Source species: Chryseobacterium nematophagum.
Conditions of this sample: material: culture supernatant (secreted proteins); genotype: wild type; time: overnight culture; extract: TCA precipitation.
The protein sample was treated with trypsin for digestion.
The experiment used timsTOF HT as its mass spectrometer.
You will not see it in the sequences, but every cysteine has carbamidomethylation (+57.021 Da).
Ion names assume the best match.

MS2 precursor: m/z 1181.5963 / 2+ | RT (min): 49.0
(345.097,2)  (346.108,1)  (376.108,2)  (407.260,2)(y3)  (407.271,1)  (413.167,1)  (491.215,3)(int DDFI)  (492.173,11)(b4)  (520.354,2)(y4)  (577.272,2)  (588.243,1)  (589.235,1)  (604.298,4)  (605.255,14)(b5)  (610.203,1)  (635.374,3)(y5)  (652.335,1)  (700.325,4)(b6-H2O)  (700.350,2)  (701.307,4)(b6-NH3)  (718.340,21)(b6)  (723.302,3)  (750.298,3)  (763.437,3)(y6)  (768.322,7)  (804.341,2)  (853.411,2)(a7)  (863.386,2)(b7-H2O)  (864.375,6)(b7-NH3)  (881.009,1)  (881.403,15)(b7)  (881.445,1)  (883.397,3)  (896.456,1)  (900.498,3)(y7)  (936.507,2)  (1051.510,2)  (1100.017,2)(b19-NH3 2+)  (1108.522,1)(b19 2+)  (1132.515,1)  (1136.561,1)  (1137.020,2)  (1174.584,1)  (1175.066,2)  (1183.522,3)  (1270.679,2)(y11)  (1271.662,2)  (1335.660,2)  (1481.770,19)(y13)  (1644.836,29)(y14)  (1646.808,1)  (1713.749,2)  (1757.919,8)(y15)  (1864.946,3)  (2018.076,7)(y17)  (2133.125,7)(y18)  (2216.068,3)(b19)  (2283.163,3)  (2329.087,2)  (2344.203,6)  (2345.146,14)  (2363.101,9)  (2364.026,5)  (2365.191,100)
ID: NDDFIIYPNPTTAHQDIFIK - near certain, 99%
PTMs: none
Theoretical neutral mass: 2361.1641 Da
Error: +5.9 ppm
Backbone bonds with an ion: 13 of 19
Measured neutral mass: 2361.178 Da
Peptide ends: one end was not made by the enzyme
Stretches of unproven order: N1-D2, P8-N9, P10-A13, F18-I19